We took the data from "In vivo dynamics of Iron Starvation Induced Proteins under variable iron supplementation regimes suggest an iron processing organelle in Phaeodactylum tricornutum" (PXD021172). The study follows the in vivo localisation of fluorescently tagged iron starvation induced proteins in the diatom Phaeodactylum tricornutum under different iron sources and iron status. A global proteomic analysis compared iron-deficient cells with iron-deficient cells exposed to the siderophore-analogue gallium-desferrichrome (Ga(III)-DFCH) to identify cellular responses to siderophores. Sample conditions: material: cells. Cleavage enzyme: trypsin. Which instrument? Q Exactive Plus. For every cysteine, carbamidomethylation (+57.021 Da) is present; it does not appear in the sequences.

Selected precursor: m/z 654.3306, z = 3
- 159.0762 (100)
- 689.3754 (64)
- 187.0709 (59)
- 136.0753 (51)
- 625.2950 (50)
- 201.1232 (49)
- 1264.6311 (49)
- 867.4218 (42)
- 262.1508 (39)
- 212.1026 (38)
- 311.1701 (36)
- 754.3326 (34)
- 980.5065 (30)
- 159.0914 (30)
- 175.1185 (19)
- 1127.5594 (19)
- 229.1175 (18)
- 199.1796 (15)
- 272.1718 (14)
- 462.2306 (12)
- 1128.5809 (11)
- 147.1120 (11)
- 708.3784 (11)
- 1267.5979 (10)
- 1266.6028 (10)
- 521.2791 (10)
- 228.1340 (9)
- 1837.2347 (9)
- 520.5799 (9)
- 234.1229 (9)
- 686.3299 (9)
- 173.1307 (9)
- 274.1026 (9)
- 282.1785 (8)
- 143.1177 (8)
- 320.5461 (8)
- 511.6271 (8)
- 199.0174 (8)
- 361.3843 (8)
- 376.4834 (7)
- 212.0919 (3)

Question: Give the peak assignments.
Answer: 175.1185 y1 | 262.1508 y2 | 462.2306 y4 | 625.2950 y5 | 754.3326 y6 | 867.4218 y7 | 980.5065 y8 | 1127.5594 y9 | 1264.6311 y10 | 187.0709 b2 | 274.1026 b3 | 159.0762 a2 | 212.1026 int PN | 311.1701 int PNV | 708.3784 int PNVIHF | 136.0753 immonium Y

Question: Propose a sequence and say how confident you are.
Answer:
#1 DASPNVIHFLLEYAESR, 99%

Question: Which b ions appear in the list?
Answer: b2 and b3.